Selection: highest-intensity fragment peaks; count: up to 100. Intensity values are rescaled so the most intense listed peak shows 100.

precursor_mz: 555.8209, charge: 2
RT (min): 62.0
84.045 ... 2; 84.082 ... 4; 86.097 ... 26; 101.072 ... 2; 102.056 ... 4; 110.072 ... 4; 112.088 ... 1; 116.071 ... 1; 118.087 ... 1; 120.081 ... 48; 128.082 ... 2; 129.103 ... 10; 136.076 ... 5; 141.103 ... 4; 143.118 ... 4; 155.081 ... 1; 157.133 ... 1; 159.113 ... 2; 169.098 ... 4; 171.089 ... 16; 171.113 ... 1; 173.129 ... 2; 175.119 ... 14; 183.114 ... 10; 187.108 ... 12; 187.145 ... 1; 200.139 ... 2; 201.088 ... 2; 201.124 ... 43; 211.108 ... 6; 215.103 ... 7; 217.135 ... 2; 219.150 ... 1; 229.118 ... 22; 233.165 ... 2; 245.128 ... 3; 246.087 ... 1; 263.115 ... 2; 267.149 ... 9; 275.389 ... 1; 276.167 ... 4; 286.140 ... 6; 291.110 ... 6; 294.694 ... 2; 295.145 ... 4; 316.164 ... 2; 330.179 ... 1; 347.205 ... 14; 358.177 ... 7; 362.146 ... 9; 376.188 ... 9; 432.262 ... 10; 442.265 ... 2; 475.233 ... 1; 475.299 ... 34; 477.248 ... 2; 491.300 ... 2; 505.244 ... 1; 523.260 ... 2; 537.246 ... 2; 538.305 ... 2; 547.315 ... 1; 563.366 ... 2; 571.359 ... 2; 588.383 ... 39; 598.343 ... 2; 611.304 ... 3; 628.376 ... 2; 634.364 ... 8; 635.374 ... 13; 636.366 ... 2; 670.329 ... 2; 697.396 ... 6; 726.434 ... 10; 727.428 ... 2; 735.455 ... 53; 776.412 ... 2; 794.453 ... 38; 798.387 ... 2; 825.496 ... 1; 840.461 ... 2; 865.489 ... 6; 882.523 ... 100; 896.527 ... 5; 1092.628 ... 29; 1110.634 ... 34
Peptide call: EVFFLKATR
Estimated confidence: 0.99
Mods: none | Calculated monoisotopic mass: 1109.6233 Da | Mass error: +3.5 ppm | Share of listed intensity explained: 64% | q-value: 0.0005 | Organism: Homo sapiens | Residues the ladder does not order: none
Peaks accounted for: y1 175.119, y2 276.167, y3 347.205, y4 475.299, y5 588.383, y5++ 294.694, y6 735.455, y7 882.523, y8++ 491.300, b2 229.118, b3 376.188, b4 523.260, y3-NH3 330.179, y5-NH3 571.359, y7-NH3 865.489, b2-H2O 211.108, b3-H2O 358.177, b4-H2O 505.244, a1 102.056, a2 201.124, precursor 1110.634, internal-KA 200.139, internal-FF-CO 267.149, internal-FF 295.145, imm E-H2O 84.045, imm K-NH3 84.082, imm L/I 86.097, imm R-NH3 112.088, imm F 120.081

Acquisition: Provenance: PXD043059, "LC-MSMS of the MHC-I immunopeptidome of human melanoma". Origin (species): Homo sapiens. Recorded for this sample: extract: MHC class I immunoprecipitated peptides. The analysis was done without digesting the sample with a protease. Acquired on orbitrap.